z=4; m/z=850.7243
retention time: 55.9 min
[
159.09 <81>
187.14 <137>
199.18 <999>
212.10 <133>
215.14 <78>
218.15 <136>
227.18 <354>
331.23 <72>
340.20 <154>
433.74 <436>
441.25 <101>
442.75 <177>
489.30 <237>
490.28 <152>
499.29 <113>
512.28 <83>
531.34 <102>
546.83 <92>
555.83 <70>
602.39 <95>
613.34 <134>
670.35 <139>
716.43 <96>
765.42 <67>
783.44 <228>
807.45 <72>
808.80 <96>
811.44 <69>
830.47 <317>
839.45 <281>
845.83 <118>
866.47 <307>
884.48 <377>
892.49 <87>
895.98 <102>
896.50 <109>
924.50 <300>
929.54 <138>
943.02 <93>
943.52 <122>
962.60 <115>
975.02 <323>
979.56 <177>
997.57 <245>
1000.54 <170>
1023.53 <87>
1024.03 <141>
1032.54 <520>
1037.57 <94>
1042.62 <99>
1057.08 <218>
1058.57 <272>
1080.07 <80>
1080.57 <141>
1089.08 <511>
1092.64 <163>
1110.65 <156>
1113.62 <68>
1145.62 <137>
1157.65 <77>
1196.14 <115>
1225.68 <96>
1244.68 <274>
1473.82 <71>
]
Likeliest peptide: LIPNKTAGTLTIIDTGIGM(+15.99)TKSDLVNNLGTIAK
Confidence: firm
Calculated monoisotopic mass: 3398.8695 Da
Mass error: -0.4 ppm
Bonds covered: 20 of 32
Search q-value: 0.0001
Taxon: Drosophila melanogaster
Stretches of unproven order: P3-L10, G18-M19, T20-K21, G29-T30, A32-K33
Annotated peaks: a2 = 199.18, y20 2+ = 1032.54, y21 2+ = 1089.08, b2 = 227.18, y19 2+ = 975.02, y8 = 830.47, y18 2+ = 924.50, y16 2+ = 839.45, y12 = 1244.68, y31 3+ = 1058.57, y5 = 489.30, y21-CH4SO 2+ = 1057.08, y20-CH4SO 2+ = 1000.54, b11-H2O = 1092.64, b11 = 1110.65, internal-PNK = 340.20, y21-NH3 2+ = 1080.57, y20-NH3 2+ = 1024.03, y9 = 929.54, internal-TL-CO = 187.14, y22 2+ = 1145.62, y2 = 218.15, internal-PN = 212.10, y19-CH4SO 2+ isotope = 943.52, y23 2+ = 1196.14, y17 2+ = 895.98, internal-PNKT = 441.25, y10 = 1042.62, y7 = 716.43, y6 = 602.39, y19-CH4SO 2+ = 943.02, b11-H2O 2+ = 546.83, y18-CH4SO 2+ = 892.49, y20-H2O 2+ = 1023.53, internal-PNKTA = 512.28, y21-H2O 2+ = 1080.07, internal-TL = 215.14, y11 = 1157.65, y16-CH4SO 2+ = 807.45, y3 = 331.23, y14 = 1473.82, b11 2+ = 555.83, y22-CH4SO 2+ = 1113.62

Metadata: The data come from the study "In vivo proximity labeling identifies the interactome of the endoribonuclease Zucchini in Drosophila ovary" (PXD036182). Taxon: Drosophila melanogaster. The sample: material: ovary; genotype: transgenic Zucchini-TurboID; treatment: bait: Zucchini-TurboID; extract: streptavidin-enriched biotinylated peptides. The enzyme used for digestion was trypsin. For these measurements the instrument was Orbitrap Eclipse and fragmentation was done by HCD.